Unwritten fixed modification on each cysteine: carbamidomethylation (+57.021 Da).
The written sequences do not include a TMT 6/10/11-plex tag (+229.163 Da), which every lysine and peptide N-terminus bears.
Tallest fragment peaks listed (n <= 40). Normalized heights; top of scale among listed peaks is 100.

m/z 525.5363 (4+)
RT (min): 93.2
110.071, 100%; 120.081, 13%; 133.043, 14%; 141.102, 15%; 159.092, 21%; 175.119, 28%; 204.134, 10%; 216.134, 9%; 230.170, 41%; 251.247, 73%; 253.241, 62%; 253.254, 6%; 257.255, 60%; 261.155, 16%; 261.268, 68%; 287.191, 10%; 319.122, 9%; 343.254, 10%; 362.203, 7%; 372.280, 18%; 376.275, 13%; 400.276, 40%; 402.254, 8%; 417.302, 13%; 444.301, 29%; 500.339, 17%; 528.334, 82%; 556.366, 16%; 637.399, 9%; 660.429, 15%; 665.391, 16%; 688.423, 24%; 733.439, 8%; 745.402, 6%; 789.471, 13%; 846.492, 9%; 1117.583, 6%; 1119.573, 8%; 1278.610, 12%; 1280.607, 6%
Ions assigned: 110.07: imm H, 133.04: imm C(cam), 159.09: imm W, 175.12: y1, 230.17: intact tag, 287.19: b1, 372.28: a2, 400.28: b2, 500.34: a3, 528.33: b3, 637.40: a4, 665.39: b4, 745.40: y4-NH3
Call: GLQHCWNVIDKDR
Confidence: good
Mods: only the fixed ones; Calculated mass: 2098.1148 Da; Error: +0.6 ppm; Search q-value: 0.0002

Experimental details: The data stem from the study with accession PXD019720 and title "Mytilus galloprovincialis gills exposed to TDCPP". Sample from Mytilus galloprovincialis. Mediterranean mussels were exposed for 7 and 28 days to seawater (control), an acetone solvent control, or 10 µg/L of the flame retardant TDCPP, and their gill proteomes were compared. Gill protein pools from the six treatments were labelled with TMT 6-plex, with one pool per treatment in each of three multiplexed experiments. Each experiment was split into eight high-pH reversed-phase fractions. Experimental condition: run type: fraction series; material: gills; mixed conditions: control, solvent control (acetone) and TDCPP 10 µg/L at 7 and 28 days; extract: high pH reversed-phase peptide fraction; fraction: fraction 6. Digestion of the proteins employed trypsin. Instrument used: LTQ Orbitrap Elite.